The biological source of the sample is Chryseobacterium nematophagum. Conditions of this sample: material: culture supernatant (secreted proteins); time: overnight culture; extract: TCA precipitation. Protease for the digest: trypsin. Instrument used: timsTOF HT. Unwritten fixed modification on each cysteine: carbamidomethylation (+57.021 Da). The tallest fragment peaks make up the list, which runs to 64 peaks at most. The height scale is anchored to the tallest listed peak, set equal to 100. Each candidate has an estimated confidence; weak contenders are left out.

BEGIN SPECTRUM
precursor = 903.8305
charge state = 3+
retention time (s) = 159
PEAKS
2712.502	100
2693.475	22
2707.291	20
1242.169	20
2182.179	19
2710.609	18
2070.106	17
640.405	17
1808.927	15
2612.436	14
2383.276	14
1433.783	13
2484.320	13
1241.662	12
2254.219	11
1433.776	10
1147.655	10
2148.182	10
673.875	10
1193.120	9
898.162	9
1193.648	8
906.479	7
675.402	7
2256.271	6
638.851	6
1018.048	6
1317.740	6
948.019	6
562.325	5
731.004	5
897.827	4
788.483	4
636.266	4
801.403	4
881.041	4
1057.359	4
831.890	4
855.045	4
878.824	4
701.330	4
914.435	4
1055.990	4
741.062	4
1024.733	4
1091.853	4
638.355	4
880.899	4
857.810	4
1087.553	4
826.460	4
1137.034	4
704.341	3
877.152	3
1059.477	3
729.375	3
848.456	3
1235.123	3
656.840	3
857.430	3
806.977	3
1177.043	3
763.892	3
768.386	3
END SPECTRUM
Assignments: 562.33 -> y5, 638.36 -> b12++, 638.85 -> b12++ iso1, 640.41 -> b6, 673.88 -> b13++, 675.40 -> y6, 788.48 -> y7, 826.46 -> b8, 897.83 -> precursor-H2O+++, 898.16 -> precursor-NH3+++, 1018.05 -> b19++, 1147.66 -> b11, 1241.66 -> y23++, 1242.17 -> y23++ iso1, 1433.78 -> b14, 1808.93 -> b17, 2070.11 -> y19, 2148.18 -> b20, 2254.22 -> y21, 2383.28 -> y22
Top candidate: VKVEAIGEAHIQASFNNIIISLTNK (confidence 90%)
Calculated monoisotopic mass: 2708.4861 Da
Precursor error: -6.1 ppm
Share of listed intensity explained: 34%
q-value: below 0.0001
Protein match: Small ribosomal subunit protein uS11 (rpsK, A0A3M7LEJ6)
Position in protein: 13-37
Taxon: Chryseobacterium nematophagum
Precursor neutral mass: 2708.470 Da
Residues the ladder does not order: V1-K2, A5-I6, G7-E8, A9-I11, F15-N17, S21-K25